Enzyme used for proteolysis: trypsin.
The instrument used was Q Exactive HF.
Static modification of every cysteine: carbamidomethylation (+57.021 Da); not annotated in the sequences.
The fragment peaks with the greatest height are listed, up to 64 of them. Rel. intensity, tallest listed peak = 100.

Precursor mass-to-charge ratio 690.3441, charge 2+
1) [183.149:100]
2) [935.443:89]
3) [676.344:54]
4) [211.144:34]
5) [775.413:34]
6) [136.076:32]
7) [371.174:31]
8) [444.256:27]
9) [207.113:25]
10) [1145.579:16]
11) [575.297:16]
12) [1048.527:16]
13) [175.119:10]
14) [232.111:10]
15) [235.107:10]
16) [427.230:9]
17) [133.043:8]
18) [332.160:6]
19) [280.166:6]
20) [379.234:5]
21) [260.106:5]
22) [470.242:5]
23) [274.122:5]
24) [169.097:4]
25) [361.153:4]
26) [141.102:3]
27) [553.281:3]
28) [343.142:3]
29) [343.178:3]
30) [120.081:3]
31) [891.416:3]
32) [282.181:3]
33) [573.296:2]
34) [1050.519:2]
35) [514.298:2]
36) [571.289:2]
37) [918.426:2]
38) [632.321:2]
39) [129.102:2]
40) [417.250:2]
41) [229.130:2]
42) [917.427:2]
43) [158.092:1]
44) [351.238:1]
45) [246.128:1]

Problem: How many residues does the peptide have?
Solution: A total of 12 residues.

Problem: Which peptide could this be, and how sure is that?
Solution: YAPICVTMPTAR - 99%

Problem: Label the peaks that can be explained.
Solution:
  175.119 y1 +R
  444.256 y4 +PTA
  575.297 y5 +M
  676.344 y6 +T
  775.413 y7 +V
  935.443 y8 +C
  1048.527 y9 +I
  1145.579 y10 +P
  573.296 y10^2+
  235.107 b2 +YA
  332.160 b3 +P
  158.092 y1-NH3
  229.130 y2-NH3
  917.427 y8-H2O
  427.230 b4-H2O
  918.426 b8-H2O
  207.113 a2
  141.102 int(AP-CO)
  169.097 int(AP)
  183.149 int(PI-CO)
  211.144 int(PI)
  232.111 int(CV-CO)
  246.128 int(IC-CO)
  260.106 int(CV)
  274.122 int(IC)
  282.181 int(API)
  343.142 int(CVT-H2O)
  361.153 int(CVT)
  371.174 int(PIC)
  470.242 int(PICV)
  571.289 int(PICVT)
  133.043 imm C(cam)
  136.076 imm Y

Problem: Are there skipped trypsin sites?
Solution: No, none.